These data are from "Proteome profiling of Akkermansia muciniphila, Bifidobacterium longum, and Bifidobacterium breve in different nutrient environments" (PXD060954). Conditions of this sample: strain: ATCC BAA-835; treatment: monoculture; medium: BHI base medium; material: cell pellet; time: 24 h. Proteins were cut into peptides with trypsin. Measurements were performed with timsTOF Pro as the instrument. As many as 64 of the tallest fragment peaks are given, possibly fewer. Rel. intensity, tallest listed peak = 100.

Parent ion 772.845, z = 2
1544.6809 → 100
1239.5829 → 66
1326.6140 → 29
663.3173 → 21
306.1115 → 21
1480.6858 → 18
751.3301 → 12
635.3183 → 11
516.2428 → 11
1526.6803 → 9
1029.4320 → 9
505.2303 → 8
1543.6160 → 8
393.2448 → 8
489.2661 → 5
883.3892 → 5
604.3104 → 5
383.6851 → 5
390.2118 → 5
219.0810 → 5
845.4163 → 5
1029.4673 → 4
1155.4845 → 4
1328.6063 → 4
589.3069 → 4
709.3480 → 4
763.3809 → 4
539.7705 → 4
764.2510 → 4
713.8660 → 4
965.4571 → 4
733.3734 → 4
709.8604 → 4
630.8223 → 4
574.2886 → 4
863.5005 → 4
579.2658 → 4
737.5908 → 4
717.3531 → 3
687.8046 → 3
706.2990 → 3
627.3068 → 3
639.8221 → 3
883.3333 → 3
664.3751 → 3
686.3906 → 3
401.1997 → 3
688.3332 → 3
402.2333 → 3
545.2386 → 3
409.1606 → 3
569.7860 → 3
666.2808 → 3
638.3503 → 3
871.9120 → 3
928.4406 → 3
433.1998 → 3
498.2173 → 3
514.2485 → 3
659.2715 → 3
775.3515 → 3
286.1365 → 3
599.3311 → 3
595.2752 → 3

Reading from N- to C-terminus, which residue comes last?
It is arginine (R).

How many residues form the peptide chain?
Its length is 14 residues.

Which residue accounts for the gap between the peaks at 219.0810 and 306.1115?
The distance between the peaks is 87.0305, which fits the residue mass of serine (S), 87.0320.

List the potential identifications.
M[+15.9949]ASPLFMM[+15.9949]VDSGAR
Confidence: 95%

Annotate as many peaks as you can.
y4 at 390.21, y5 at 505.23, y6 at 604.31, y7 at 751.33, y9 at 1029.43, y11 at 1239.58, y12 at 1326.61, b2 at 219.08, b3 at 306.11, b5 at 516.24, b6 at 663.32, b10 at 1155.48, a6 at 635.32, p at 1544.68

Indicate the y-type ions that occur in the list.
y4, y5, y6, y7, y9, y11 and y12.

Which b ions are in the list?
b2, b3, b5, b6 and b10.

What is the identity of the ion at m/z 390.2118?
The signal at m/z 390.2118 corresponds to y4, namely the last 4 residues (SGAR), charge 1+.

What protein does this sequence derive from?
DNA-directed RNA polymerase subunit beta' (rpoC, B2UQY1), residues 720 to 733.